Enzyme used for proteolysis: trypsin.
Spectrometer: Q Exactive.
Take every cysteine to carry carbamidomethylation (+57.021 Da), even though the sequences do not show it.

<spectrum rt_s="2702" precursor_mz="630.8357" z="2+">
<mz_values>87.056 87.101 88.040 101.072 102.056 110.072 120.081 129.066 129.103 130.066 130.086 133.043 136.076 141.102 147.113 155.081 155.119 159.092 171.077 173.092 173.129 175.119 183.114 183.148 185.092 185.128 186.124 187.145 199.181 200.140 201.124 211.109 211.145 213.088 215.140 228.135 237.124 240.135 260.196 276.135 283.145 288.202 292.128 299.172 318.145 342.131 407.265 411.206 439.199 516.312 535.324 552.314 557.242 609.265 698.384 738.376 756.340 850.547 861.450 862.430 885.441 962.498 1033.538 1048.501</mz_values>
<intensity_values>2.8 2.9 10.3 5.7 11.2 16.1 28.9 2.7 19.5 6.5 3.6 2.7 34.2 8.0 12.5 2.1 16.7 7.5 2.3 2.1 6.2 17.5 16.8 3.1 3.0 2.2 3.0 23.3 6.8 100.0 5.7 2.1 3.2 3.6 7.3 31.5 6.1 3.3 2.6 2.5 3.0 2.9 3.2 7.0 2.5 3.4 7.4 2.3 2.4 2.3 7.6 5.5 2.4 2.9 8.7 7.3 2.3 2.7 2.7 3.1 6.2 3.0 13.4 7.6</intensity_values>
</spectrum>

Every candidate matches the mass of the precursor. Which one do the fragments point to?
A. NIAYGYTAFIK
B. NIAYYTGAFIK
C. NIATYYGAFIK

Final answer: C, NIATYYGAFIK. Tally of matched b and y ions: 7 for A, 8 for B and 10 for C.

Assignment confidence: near certain, 99%
Annotated peaks: 147.113 (y1) | 260.196 (y2) | 407.265 (y3) | 535.324 (y5) | 698.384 (y6) | 861.450 (y7) | 962.498 (y8) | 1033.538 (y9) | 228.135 (b2) | 299.172 (b3) | 129.103 (y1-H2O) | 130.086 (y1-NH3) | 211.109 (b2-NH3) | 87.056 (a1) | 200.140 (a2) | 101.072 (internal-GA-CO) | 129.066 (internal-GA) | 155.081 (internal-AT-H2O) | 173.092 (internal-AT) | 185.128 (internal-IA) | 276.135 (internal-GAF) | 292.128 (internal-YGA) | 439.199 (internal-YGAF) | 120.081 (imm(F)) | 136.076 (imm(Y))